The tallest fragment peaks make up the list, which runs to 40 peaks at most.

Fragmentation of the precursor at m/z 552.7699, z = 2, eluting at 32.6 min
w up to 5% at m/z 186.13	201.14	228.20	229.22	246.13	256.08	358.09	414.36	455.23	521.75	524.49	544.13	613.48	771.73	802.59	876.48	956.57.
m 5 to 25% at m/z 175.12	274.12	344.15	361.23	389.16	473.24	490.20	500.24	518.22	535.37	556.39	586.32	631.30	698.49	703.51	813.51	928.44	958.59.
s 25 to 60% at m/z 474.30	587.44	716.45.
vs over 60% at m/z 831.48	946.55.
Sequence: [+57.0215]-TDDELIWR
Conf.: 40%
Could also be: TD[+57.0215]DELIWR (confidence 35%)
The fragments leave the site open.
Peak labels, taking the likeliest candidate: 175.12 = y1+ | 246.13 = a2+ | 256.08 = b2-H2O+ | 274.12 = b2+ | 344.15 = y2-NH3+ | 361.23 = y2+ | 389.16 = b3+ | 474.30 = y3+ | 490.20 = a4+ | 500.24 = b4-H2O+ | 518.22 = b4+ | 587.44 = y4+ | 631.30 = b5+ | 698.49 = y5-H2O+ | 716.45 = y5+ | 813.51 = y6-H2O+ | 831.48 = y6+ | 928.44 = y7-H2O+ | 946.55 = y7+

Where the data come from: Sample conditions: run type: fraction series; organism: Candidatus Nanohaloarchaeum antarcticus with Halorubrum lacusprofundi (enrichment co-culture); material: cells (whole cell protein extract); extract: SDS-PAGE gel slice, in-gel trypsin digest; fraction: gel slice 95-175 kDa. Protein digestion was performed with trypsin. The experiment used Orbitrap Fusion Lumos as its mass spectrometer. Low-resolution MS/MS; allow 0.5 m/z on fragment masses.